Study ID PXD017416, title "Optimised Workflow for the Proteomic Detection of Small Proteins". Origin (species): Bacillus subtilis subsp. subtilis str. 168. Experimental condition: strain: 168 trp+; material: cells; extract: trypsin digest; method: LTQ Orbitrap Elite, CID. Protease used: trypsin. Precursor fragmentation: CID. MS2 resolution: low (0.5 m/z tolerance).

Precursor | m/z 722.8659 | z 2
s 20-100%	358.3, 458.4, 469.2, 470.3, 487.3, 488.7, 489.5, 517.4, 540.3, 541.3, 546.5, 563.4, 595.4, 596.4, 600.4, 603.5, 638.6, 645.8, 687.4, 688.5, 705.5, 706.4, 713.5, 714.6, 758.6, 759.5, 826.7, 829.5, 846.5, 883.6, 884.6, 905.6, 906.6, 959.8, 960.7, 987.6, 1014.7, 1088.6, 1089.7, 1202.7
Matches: {"[Gln->pyro-Glu]-QLEDAFYHGLLR": "99%"}
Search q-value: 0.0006
Source protein: Uncharacterized HTH-type transcriptional regulator YezE (yezE, Q7WY76)
Protein positions: 130-141
Taxon: Bacillus subtilis
Observed mass: 1443.717 Da
Stretches of unproven order: Q1-E3, G9-R12
Identified fragments: 458.4 is y4, 469.2 is b4, 470.3 is b4 isotope, 540.3 is b5, 541.3 is b5 isotope, 546.5 is y9 2+, 595.4 is y5, 596.4 is y5 isotope, 687.4 is b6, 758.6 is y6, 759.5 is y6 isotope, 905.6 is y7, 987.6 is b8